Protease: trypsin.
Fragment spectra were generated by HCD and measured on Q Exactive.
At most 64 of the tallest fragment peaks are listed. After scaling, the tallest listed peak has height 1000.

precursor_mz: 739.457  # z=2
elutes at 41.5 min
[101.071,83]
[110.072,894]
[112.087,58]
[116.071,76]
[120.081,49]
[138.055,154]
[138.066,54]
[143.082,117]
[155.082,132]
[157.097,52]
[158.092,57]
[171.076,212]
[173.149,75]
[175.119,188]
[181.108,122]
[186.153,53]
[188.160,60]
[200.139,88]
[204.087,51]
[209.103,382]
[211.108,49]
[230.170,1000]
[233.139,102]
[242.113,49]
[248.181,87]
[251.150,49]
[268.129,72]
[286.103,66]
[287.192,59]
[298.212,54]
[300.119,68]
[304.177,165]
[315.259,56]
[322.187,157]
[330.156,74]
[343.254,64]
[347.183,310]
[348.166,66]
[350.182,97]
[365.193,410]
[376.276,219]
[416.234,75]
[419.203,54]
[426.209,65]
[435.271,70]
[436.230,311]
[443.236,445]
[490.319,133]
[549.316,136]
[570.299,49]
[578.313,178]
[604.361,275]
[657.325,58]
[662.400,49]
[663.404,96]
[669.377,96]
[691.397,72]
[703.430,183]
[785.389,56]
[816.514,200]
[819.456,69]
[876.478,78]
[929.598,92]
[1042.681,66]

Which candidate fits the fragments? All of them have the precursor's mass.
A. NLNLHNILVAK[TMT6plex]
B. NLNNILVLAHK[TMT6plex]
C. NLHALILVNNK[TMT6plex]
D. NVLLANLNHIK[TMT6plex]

Answer: C

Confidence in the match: confident, 99%
What each peak is: 110.07 [imm H]; 200.14 [a2]; 211.11 [b2-NH3]; 230.17 [whole tag]; 298.21 [internal ALI]; 322.19 [internal LHA]; 347.18 [b3-H2O]; 348.17 [b3-NH3]; 365.19 [b3]; 376.28 [y1]; 419.20 [b4-NH3]; 435.27 [internal LHAL]; 436.23 [b4]; 490.32 [y2]; 549.32 [b5]; 604.36 [y3]; 662.40 [b6]; 703.43 [y4]; 816.51 [y5]; 929.60 [y6]; 1042.68 [y7]